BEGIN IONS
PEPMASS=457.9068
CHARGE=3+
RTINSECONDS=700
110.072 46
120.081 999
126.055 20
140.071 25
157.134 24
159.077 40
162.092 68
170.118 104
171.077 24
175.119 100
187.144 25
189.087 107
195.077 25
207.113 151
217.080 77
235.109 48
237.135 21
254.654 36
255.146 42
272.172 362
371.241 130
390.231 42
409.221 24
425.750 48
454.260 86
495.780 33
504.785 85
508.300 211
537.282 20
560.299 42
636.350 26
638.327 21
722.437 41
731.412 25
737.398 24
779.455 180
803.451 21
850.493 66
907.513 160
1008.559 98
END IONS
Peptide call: FSETGAGK(hib)HVPR
Reliability: 90%
Chemical formula: C60H94N18O19; Explained intensity: 83%; Cleavages seen: 10 of 11; Observed mass: 1370.699 Da; Peptide ends: one end was not made by the enzyme; Order not shown by the fragments: F1-S2
Peak annotations: imm F at 120.081; y2 at 272.172; y4 at 508.300; y6 at 779.455; y8 at 907.513; a2 at 207.113; y3 at 371.241; y1 at 175.119; y9 at 1008.559; y8^2+ at 454.260; y9^2+ at 504.785; y7 at 850.493; y7^2+ at 425.750; b2 at 235.109; imm H at 110.072; y2-NH3 at 255.146; y6^2+ at 390.231; y10-H2O^2+ at 560.299; y5 at 722.437; TG internal at 159.077; y4^2+ at 254.654; y9-H2O^2+ at 495.780; GK(hib)H internal at 409.221; HV internal at 237.135

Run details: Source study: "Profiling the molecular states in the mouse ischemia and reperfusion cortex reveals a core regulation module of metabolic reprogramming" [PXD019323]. Sample source (organism): Mus musculus. The protein sample was treated with trypsin for digestion. Acquisition details: instrument Q Exactive Plus, fragmentation HCD.